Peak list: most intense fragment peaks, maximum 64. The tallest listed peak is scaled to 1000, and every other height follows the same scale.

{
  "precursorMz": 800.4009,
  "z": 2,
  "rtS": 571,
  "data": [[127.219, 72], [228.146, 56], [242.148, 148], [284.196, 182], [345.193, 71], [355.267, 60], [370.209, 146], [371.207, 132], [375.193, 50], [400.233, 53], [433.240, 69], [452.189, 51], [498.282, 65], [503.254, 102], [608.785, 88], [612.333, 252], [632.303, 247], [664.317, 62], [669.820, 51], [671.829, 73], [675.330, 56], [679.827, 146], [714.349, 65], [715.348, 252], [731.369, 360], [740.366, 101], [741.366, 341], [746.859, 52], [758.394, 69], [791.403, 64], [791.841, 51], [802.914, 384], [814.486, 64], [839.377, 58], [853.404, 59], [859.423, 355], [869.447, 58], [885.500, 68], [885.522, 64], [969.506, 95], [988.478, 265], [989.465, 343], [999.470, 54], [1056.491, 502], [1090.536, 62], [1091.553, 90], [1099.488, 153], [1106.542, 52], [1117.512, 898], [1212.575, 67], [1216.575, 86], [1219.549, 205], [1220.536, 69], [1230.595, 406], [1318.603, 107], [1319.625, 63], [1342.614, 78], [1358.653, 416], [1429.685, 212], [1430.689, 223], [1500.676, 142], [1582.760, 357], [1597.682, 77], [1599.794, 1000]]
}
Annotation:
y3+	375.193
y4+	503.254
y5+	632.303
y6+	731.369
y7+	859.423
y8+	988.478
y9+	1117.512
y10+	1230.595
y11+	1358.653
y11++	679.827
y12+	1429.685
y12++	715.348
b2+	242.148
b3+	370.209
b5+	612.333
b6+	741.366
b7+	869.447
y2-H2O+	228.146
y6-NH3+	714.349
y9-H2O+	1099.488
y10-H2O+	1212.575
parent-H2O++	791.403
parent+	1599.794
y12+ isotope	1430.689
Putative peptide: [Carbamidomethyl]-IAQLEEQVEQEAR
Assignment confidence: high
Competing matches: none found
Theoretical neutral mass: 1598.7900 Da; Mass error: -1.7 ppm; Backbone bonds with an ion: 10 of 12; Order taken from the database: E11-R13

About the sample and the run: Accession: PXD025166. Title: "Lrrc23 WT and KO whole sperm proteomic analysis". The sample derives from Mus musculus. Sample conditions: material: sperm; genotype: wild type; extract: urea lysate, trypsin digest. Digestion: trypsin. The instrument was timsTOF Pro.